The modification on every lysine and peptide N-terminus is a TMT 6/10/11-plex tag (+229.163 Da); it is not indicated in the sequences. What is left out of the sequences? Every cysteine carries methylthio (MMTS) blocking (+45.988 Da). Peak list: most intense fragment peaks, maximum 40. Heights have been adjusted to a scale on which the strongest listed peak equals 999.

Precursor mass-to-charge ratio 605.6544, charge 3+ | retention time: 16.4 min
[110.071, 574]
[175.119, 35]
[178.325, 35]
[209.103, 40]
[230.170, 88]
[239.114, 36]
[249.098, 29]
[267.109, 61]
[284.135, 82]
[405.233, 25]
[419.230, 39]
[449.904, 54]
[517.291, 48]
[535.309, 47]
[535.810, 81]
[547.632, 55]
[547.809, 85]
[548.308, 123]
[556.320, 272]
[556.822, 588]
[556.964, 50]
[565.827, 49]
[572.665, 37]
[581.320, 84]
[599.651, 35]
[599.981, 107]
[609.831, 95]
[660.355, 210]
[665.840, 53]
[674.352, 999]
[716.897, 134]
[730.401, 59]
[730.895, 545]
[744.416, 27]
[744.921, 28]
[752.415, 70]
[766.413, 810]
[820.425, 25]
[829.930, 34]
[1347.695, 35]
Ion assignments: 284.14 (y(2)), 419.23 (b(5)(2+)), 517.29 (b(7)(2+)), 581.32 (b(8)(2+)), 609.83 (b(9)(2+)), 1347.70 (b(10)), 674.35 (b(10)(2+)), 730.90 (b(11)(2+)), 766.41 (b(12)(2+)), 267.11 (y(2)-17), 820.43 (b(5)-17), 665.84 (b(10)-17(2+)), 599.65 (precursor-18(3+)), 599.98 (precursor-17(3+)), 209.10 (int(AH)), 110.07 (imm. H), 230.17 (whole tag)
Top hit: QGHREPVQGEIAHQ
Assignment confidence: 99%
Modified residues: only the fixed ones | Matched intensity: 63% | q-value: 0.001 | Protein: Histidine-rich calcium-binding protein (Hrc, Q9WVE4) | Organism: Mus musculus | Termini: one end was not made by the enzyme

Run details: Species of origin: Mus musculus. Sample details: strain: C57BL/6J; material: quadriceps muscle; extract: TiO2 phosphopeptide enrichment (acetyl-lysine flow-through); sex: male; mixed groups: young, aged, aged + Corylin, pooled reference. The protein sample was treated with trypsin for digestion. The instrument used was Orbitrap Fusion Lumos.